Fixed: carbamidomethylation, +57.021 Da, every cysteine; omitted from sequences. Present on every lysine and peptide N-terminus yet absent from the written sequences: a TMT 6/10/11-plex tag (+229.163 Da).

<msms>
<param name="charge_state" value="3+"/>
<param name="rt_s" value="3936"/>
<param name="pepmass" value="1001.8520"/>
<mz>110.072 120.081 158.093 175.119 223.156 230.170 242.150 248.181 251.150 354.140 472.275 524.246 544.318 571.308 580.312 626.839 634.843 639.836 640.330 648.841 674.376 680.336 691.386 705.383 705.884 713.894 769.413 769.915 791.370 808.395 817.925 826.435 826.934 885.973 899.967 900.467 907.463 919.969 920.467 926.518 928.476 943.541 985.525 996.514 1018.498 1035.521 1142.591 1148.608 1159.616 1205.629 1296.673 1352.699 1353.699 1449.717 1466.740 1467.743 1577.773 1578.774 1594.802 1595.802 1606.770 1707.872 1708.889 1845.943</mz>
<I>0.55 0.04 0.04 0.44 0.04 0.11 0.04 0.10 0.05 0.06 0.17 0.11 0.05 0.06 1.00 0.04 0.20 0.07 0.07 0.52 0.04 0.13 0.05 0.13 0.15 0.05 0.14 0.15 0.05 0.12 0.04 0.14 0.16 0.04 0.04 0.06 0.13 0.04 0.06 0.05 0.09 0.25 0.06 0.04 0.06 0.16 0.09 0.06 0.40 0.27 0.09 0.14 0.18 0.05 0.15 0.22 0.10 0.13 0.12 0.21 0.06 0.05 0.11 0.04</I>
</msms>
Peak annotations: Imm-H (110.072) | Imm-F (120.081) | y1-NH3 (158.093) | y1 (175.119) | internal HL-CO (223.156) | tag ion (230.170) | internal LQ (242.150) | internal HL (251.150) | internal TDH (354.140) | b6 2+ (472.275) | y4 (524.246) | b8-H2O 2+ (571.308) | b8 2+ (580.312) | b9-H2O 2+ (639.836) | b9-NH3 2+ (640.330) | b9 2+ (648.841) | y6 (680.336) | b10 2+ (705.383) | b10 2+ isotope (705.884) | b11 2+ (769.413) | b11 2+ isotope (769.915) | y7-NH3 (791.370) | y7 (808.395) | b12-NH3 2+ (817.925) | b12 2+ (826.435) | b12 2+ isotope (826.934) | b13 2+ (899.967) | b13 2+ isotope (900.467) | y8 (907.463) | b14-NH3 2+ (919.969) | b14-NH3 2+ isotope (920.467) | b6-NH3 (926.518) | b14 2+ (928.476) | b6 (943.541) | y9-NH3 (1018.498) | y9 (1035.521) | b8-NH3 (1142.591) | y10 (1148.608) | b8 (1159.616) | y11 (1205.629) | b9 (1296.673) | y12 (1352.699) | y12 isotope (1353.699) | y13-NH3 (1449.717) | y13 (1466.740) | y13 isotope (1467.743) | y14-NH3 (1577.773) | y14-NH3 isotope (1578.774) | y14 (1594.802) | y14 isotope (1595.802) | y15 (1707.872)
Match: VREITDTDHLQNFGIQVQGVSFDR
Confidence: 0.99
Modified residues: only the fixed ones | Explained intensity: 90% | Observed mass: 3002.534 Da | Residues the ladder does not order: V1-D6, T7-D8, G19-V20, S21-D23

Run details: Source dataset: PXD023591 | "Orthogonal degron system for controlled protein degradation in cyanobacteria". The sample material stems from Synechococcus elongatus PCC 7942 = FACHB-805. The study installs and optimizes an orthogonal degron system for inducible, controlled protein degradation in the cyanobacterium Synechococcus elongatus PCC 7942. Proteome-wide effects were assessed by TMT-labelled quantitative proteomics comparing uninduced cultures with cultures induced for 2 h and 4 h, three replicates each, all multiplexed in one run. Digestion of the proteins employed trypsin.